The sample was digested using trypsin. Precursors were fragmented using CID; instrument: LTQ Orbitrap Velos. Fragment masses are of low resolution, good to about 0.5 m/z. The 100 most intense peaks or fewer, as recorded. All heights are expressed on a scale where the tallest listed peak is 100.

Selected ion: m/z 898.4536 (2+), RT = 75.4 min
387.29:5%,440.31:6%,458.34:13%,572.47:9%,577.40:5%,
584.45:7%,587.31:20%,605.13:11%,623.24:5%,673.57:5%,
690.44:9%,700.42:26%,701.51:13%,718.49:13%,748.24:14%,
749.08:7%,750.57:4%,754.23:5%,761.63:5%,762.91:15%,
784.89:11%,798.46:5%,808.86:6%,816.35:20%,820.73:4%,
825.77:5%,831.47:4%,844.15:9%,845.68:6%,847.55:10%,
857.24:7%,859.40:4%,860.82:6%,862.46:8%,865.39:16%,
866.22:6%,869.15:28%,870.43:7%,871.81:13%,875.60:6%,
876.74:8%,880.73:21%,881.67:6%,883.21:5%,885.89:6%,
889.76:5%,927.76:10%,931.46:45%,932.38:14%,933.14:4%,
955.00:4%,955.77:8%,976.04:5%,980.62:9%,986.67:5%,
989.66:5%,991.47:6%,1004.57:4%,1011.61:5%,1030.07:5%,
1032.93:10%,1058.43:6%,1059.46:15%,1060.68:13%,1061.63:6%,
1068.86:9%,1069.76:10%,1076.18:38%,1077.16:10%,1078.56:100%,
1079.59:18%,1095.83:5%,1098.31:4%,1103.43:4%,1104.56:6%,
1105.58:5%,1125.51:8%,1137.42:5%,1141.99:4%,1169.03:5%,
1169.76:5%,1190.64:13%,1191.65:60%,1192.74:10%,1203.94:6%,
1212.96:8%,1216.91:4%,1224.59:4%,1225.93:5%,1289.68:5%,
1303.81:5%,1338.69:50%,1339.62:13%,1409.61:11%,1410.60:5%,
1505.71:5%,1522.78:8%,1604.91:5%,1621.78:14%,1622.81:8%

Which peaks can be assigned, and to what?
* 387.29 = y3
* 572.47 = y5
* 816.35 = y7
* 931.46 = y8
* 1078.56 = y9
* 1191.65 = y10
* 1338.69 = y11
* 762.91 = y12++
* 605.13 = b5
* 718.49 = b6
* 865.39 = b7
* 980.62 = b8
* 1224.59 = b10
* 1409.61 = b12
* 1522.78 = b13
* 1621.78 = b14
* 587.31 = b5-H2O
* 700.42 = b6-H2O
* 847.55 = b7-H2O
* 1505.71 = b13-NH3
* 1604.91 = b14-NH3
* 577.40 = a5
* 690.44 = a6
* 458.34 = y4 or b4
* 866.22 = b7 M+1
* 932.38 = y8 M+1
* 1079.59 = y9 M+1
* 1192.74 = y10 M+1
* 1339.62 = y11 M+1
* 1410.60 = b12 M+1
* 1622.81 = b14 M+1

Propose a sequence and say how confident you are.
1. SLAWFLFDDENALVR - 99%